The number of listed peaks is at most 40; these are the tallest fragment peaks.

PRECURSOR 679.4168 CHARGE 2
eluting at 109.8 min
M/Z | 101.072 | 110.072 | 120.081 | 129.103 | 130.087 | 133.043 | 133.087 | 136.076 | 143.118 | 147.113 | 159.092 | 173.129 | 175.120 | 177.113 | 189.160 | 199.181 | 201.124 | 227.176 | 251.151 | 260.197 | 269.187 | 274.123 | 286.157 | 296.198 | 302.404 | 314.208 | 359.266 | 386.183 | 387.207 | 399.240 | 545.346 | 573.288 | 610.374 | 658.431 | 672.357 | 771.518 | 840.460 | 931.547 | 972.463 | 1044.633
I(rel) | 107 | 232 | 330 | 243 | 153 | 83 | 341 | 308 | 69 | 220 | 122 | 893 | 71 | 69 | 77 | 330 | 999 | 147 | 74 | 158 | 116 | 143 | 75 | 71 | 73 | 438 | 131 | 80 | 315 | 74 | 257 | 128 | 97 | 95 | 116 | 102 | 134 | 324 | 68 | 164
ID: SLLIC[Carbamidomethyl]LLWVLK (99%)
Modified residues: carbamidomethylation on C5; Theoretical neutral mass: 1356.8203 Da; Precursor mass error: -0.9 ppm; Bond coverage: 9 of 10; Organism: Homo sapiens; Measured neutral mass: 1356.819 Da
Fragment matches:
  201.124 b2+
  173.129 a2+
  314.208 b3+
  199.181 internal LL-CO
  931.547 y7+
  387.207 internal LIC[Carbamidomethyl]
  545.346 y4+
  129.103 y1-H2O+
  147.113 y1+
  1044.633 y8+
  260.197 y2+
  130.087 y1-NH3+
  227.176 internal LL
  274.123 internal IC[Carbamidomethyl]
  359.266 y3+
  573.288 internal C[Carbamidomethyl]LLW
  159.092 imm(W)
  771.518 y6+
  658.431 y5+
  133.043 imm(C(cam))
  286.157 internal WV
  399.240 internal LWV
  296.198 b3-H2O+

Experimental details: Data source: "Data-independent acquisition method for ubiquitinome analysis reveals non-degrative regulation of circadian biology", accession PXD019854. Sample source (organism): Homo sapiens. Conditions of this sample: strain: U2OS; material: cells; treatment: MG132 (proteasome inhibitor); dose: 10 µM; time: 4 h; medium: DMEM with 10% fetal bovine serum; extract: diGly (K-ε-GG) antibody enrichment; fraction: pool P1. Proteins were proteolysed with trypsin. The fragmentation method was HCD, and the measurements were made on Q Exactive.